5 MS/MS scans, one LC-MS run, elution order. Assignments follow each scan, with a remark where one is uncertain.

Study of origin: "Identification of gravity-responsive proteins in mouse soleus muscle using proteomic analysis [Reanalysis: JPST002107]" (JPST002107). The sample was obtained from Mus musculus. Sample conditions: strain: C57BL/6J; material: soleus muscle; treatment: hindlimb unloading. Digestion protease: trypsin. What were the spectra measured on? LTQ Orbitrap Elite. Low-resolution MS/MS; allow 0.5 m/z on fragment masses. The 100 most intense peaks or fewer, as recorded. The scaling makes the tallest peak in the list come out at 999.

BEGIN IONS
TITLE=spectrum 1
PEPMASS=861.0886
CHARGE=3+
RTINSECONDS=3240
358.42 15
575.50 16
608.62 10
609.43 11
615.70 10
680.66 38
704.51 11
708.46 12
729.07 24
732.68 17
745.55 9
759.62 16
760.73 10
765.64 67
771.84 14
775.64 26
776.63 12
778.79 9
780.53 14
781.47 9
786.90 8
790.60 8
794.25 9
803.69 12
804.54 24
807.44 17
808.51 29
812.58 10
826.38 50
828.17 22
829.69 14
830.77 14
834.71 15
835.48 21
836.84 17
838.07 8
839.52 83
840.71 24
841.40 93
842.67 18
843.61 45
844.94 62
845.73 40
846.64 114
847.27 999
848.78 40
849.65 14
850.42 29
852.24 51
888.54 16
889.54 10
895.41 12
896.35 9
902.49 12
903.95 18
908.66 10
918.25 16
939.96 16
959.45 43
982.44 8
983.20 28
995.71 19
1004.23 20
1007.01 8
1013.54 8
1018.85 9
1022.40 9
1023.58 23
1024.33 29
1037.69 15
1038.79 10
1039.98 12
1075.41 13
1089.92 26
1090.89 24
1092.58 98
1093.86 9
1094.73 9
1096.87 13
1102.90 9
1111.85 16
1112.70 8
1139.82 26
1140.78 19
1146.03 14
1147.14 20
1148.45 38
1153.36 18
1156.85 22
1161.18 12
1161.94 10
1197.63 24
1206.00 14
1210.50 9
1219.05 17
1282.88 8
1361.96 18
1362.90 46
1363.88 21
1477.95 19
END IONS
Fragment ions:
* 680.66 = y12^2
* 844.94 = y15^2
* 847.27 = b14^2
Top hit: R[Deamidated]VQHELEEAEERADIAESQVNK
Conf.: 30%
Could also be: RVQ[Deamidated]HELEEAEERADIAESQVNK [5%]; none of these [65%]
The doubt is over which residue is modified.
Observed mass: 2580.244 Da

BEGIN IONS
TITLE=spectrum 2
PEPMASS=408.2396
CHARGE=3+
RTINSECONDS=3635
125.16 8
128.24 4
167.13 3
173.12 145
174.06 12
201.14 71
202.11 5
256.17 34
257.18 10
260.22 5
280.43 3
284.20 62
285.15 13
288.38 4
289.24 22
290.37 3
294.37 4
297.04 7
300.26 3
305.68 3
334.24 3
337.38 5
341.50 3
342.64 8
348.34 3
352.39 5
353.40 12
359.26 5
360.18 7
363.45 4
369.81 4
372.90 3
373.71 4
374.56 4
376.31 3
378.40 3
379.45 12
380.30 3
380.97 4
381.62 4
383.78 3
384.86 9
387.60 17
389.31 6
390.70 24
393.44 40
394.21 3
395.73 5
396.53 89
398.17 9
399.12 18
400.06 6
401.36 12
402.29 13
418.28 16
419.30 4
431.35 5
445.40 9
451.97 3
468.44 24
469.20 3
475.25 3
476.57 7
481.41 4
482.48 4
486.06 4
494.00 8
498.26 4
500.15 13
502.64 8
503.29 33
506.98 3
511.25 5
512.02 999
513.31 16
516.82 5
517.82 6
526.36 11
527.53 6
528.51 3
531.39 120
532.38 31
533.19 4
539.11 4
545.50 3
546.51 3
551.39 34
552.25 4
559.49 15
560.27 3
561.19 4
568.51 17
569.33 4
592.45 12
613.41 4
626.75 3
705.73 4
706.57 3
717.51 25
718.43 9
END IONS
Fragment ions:
* 468.44 = y7^2
* 512.02 = y8^2
* 201.14 = b2
* 173.12 = a2
Top hit: SLSTELFK[Carbamidomethyl]LK
Conf.: 35%
Could also be: SLSTELFK[Carbamidomethyl]IK [35%]; none of these [30%]
Mass alone cannot separate the I and L versions.
Observed mass: 1221.697 Da

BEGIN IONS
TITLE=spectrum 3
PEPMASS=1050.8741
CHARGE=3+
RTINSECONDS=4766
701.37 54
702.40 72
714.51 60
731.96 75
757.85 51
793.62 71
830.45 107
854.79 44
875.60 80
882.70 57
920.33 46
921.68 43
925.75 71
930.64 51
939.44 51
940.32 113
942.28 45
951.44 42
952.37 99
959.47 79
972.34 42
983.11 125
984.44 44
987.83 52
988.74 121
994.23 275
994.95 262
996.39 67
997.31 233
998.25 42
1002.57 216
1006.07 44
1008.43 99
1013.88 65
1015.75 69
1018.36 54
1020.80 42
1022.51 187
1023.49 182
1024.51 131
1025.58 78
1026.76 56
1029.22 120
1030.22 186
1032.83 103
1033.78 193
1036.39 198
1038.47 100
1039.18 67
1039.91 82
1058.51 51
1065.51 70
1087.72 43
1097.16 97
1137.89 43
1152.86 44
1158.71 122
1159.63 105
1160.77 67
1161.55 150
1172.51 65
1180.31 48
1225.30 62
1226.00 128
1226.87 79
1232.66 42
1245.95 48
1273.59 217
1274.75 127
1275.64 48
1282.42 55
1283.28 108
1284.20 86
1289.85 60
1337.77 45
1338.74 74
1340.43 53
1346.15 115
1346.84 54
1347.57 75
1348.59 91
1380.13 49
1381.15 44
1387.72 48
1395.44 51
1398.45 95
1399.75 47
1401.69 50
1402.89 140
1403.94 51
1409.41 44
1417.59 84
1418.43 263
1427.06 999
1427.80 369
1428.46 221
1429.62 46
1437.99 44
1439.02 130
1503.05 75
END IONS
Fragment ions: no assignments
Top hit: no confident match
Observed mass: 3149.600 Da

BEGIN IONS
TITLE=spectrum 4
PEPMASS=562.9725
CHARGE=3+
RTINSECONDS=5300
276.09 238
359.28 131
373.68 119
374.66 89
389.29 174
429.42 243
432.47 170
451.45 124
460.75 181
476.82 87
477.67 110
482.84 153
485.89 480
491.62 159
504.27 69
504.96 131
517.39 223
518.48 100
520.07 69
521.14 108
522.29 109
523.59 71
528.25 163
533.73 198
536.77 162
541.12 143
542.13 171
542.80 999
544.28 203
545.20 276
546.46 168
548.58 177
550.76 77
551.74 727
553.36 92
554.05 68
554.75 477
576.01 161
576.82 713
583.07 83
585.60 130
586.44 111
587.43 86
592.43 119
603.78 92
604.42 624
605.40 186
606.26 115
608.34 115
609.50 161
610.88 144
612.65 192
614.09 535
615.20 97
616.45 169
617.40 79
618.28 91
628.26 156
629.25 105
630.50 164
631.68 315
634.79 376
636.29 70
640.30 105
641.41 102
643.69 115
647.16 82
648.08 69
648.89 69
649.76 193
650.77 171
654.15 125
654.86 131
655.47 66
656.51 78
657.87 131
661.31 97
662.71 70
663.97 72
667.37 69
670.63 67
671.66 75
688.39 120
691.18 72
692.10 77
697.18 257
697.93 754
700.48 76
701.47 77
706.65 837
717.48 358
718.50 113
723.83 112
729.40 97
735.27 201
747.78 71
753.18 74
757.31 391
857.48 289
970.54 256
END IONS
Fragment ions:
* 389.29 = y3
* 517.39 = y4
* 604.42 = y5
* 717.48 = y6
* 451.45 = y8^2
* 857.48 = b7
* 429.42 = b7^2
* 970.54 = b8
* 485.89 = b8^2
* 706.65 = b12^2
* 757.31 = b13^2
* 700.48 = y6-17
* 576.82 = b10-18^2
* 518.48 = y4 M+1
* 605.40 = y5 M+1
* 718.50 = y6 M+1
Top hit: [Carbamyl]-QLDEKEALISQLTR
Conf.: 80%
Could also be: QLDEK[Carbamyl]EALISQLTR [10%]
The doubt is over which residue is modified.
Observed mass: 1685.896 Da

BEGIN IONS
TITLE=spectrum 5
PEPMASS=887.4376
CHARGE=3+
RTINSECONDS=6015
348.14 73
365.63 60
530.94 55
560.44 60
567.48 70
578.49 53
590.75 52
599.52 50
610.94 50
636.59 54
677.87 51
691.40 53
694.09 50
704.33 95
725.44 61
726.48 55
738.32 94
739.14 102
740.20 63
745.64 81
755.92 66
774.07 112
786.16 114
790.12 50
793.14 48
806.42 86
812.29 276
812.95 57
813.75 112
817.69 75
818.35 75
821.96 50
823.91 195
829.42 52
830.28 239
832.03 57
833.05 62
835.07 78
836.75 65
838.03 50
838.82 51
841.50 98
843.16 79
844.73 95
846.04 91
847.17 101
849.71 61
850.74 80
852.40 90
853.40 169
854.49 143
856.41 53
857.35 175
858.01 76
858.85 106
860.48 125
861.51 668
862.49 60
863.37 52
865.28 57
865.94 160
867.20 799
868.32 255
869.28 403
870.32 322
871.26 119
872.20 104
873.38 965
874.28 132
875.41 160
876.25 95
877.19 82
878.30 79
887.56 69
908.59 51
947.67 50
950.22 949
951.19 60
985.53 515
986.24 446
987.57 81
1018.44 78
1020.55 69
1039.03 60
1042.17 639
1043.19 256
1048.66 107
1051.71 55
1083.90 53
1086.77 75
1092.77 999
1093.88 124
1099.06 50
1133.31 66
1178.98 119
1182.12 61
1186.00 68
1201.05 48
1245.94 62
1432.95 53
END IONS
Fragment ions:
* 738.32 = y18^2
* 812.29 = y19^2
* 950.22 = y21^2
* 985.53 = y22^2
* 1042.17 = y23^2
* 1092.77 = y24^2
* 691.40 = b6
* 843.16 = b17^2
* 1020.55 = b9-18
Top hit: SSMK[Carbamyl]TLAYLFSGAAAAAEAESGGGGGKK
Conf.: 30%
Could also be: [Carbamyl]-SSMKTLAYLFSGAAAAAEAESGGGGGKK [5%]; none of these [65%]
The doubt is over which residue is modified.
Observed mass: 2659.291 Da